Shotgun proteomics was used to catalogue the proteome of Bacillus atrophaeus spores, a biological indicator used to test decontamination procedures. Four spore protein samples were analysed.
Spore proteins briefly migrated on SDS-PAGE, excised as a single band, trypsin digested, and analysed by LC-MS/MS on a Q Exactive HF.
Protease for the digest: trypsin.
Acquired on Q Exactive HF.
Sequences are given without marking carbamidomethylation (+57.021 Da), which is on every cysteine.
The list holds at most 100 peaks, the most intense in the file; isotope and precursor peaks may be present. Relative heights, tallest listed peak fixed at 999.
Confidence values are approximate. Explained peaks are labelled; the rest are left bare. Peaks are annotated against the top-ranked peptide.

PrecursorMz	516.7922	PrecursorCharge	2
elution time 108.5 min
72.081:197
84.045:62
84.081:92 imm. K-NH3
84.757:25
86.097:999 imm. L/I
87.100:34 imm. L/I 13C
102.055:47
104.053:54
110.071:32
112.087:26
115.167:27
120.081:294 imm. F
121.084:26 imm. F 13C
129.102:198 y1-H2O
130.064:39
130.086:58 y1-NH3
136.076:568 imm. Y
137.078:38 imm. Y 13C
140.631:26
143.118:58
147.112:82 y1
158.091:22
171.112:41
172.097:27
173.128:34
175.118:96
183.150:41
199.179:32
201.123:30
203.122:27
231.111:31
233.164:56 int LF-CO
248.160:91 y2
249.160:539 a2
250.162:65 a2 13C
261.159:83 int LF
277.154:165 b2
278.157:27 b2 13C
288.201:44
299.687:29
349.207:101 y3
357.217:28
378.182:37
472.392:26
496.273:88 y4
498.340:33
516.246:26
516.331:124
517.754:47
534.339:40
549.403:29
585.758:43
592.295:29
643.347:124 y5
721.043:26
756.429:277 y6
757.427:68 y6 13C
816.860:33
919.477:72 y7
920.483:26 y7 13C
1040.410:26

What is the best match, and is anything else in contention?
LYLFFTTK (near certain)

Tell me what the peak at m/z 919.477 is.
m/z: 919.477 | Ion: y7 | Description: the last 7 residues (YLFFTTK), charge 1+

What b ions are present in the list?
b2.

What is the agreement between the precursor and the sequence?
m/z (calc) = 516.7919; error = +0.7 ppm.

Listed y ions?
y1, y2, y3, y4, y5, y6 and y7.